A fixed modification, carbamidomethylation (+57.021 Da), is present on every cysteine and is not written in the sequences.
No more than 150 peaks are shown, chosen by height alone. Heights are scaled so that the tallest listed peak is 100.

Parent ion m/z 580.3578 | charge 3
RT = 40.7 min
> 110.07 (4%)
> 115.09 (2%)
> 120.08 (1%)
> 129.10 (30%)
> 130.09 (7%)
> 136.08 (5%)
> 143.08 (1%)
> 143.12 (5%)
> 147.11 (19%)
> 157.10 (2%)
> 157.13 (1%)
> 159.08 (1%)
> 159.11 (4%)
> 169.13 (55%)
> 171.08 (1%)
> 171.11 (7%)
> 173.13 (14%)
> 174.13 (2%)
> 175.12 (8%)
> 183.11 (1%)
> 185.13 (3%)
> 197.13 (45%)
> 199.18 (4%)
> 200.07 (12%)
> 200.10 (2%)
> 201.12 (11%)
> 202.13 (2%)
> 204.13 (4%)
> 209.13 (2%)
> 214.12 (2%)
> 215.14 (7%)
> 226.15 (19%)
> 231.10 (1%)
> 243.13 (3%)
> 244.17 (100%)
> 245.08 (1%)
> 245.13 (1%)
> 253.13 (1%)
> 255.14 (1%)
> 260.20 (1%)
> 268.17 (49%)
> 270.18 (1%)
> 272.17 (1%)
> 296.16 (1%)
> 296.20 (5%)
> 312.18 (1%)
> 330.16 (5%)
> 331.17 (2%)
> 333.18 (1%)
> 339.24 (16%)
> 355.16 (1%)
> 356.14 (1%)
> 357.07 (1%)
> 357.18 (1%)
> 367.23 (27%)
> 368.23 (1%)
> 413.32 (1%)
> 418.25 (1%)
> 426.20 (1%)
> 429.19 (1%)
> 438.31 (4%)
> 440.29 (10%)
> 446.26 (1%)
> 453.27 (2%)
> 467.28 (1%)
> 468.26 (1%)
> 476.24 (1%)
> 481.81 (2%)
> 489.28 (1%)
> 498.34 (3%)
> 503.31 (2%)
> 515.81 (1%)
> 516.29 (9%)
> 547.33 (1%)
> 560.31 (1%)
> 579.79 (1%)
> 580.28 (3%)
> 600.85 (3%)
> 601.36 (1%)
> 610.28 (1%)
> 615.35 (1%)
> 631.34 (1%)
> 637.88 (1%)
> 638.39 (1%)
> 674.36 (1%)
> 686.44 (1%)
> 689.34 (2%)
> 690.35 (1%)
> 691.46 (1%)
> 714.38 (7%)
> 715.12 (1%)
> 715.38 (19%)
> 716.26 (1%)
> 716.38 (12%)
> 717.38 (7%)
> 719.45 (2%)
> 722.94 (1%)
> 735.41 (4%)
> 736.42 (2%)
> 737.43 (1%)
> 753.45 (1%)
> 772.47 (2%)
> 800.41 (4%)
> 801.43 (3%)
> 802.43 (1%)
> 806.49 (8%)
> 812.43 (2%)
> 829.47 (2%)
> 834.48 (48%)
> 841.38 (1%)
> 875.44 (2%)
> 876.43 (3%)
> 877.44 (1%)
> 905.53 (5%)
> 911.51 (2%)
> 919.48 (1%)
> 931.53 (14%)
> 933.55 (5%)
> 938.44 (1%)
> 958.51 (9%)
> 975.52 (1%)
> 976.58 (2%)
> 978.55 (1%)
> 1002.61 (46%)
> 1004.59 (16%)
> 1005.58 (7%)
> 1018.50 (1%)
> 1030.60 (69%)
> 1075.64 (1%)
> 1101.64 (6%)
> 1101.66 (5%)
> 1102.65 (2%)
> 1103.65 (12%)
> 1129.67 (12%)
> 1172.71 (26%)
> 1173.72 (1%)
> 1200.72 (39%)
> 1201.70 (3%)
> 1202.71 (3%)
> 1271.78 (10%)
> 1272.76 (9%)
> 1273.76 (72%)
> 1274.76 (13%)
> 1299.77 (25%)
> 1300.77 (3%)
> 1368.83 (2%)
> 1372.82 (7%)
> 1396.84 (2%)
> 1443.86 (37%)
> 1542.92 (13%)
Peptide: VPVAVPVDRPVAVPVPK (near certain)
Modified residues: none | Elemental formula: C82H139N21O20 | Error: +0.6 ppm | Matched intensity: 66% | Backbone bonds with an ion: 14 of 16 | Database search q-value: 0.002 | Protein: Tetra-peptide repeat homeobox protein 1 (100578625, A0A7M7GBH3) | Precursor neutral mass: 1738.052 Da | Residues the ladder does not order: P6-D8
Marked peaks: 147.11 y1 | 244.17 y2 | 440.29 y4 | 270.18 y5²⁺ | 481.81 y9²⁺ | 1273.76 y12 | 1372.82 y13 | 1443.86 y14 | 1542.92 y15 | 547.33 y16³⁺ | 197.13 b2 | 296.20 b3 | 367.23 b4 | 933.55 b9 | 467.28 b9²⁺ | 1030.60 b10 | 515.81 b10²⁺ | 1129.67 b11 | 1200.72 b12 | 600.85 b12²⁺ | 1299.77 b13 | 1396.84 b14 | 129.10 y1-H2O | 130.09 y1-NH3 | 226.15 y2-H2O | 169.13 a2 | 339.24 a4 | 1002.61 a10 | 1172.71 a12 | 1271.78 a13 | 1368.83 a14 | 143.12 int(VA-CO) | 171.11 int(VA) | 268.17 int(PVA) | 468.26 int(PVDR) | 368.23 b4 M+1 | 1173.72 a12 M+1 | 1274.76 y12 M+1 | 1300.77 b13 M+1

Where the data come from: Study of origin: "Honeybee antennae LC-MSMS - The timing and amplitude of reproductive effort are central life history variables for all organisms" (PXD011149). The sample was prepared from Apis mellifera. The study asks why honey bees selected for royal jelly production raise far more queens, focusing on sensory differences in nurse bees. Antennal proteomes of nurse bees from unselected Italian bees and royal jelly bees (3 colonies each) were compared by label-free quantification. The proteins underwent trypsin digestion. Mass spectrometer: Q Exactive.